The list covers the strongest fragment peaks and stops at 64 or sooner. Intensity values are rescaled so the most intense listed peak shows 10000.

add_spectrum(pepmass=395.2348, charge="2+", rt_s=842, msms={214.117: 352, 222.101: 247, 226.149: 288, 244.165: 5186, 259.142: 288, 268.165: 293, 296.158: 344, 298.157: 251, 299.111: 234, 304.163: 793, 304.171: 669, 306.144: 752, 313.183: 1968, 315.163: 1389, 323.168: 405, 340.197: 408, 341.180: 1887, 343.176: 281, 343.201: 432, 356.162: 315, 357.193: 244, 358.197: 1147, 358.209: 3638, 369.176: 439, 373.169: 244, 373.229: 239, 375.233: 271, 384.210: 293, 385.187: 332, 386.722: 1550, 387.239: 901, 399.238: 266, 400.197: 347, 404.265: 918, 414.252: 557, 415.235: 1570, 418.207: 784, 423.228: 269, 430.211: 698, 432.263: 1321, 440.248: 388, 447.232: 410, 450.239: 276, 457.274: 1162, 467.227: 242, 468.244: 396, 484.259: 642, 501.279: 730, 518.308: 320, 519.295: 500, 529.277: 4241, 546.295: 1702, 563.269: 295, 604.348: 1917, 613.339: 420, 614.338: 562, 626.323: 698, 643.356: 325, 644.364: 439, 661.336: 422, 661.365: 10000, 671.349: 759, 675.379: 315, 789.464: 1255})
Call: KGFVNPK
Chance of being right: 99%
Alternative assignments: nothing close
PTMs: none; Molecular formula: C37H60N10O9; Calculated mass: 788.4545 Da; Bonds covered: 6 of 6; Taxon: Caulobacter vibrioides; Observed mass: 788.455 Da
Assignments:
mz,ion
244.165,y2
358.209,y3
457.274,y4
604.348,y5
661.365,y6
432.263,b4
546.295,b5
643.356,b6
340.197,y3-H2O
341.180,y3-NH3
440.248,y4-NH3
414.252,b4-H2O
415.235,b4-NH3
529.277,b5-NH3
626.323,b6-NH3
404.265,a4
518.308,a5
386.722,precursor-NH3^2
789.464,precursor
214.117,internal-VN
304.163,internal-GFV
418.207,internal-GFVN

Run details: Sample: Caulobacter vibrioides NA1000. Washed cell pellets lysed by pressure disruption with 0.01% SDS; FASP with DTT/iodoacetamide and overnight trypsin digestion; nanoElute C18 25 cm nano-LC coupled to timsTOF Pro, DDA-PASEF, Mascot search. Recorded for this sample: strain: NA1000; material: whole cells. The peptides come from proteins digested with trypsin. The mass spectrometer was timsTOF Pro.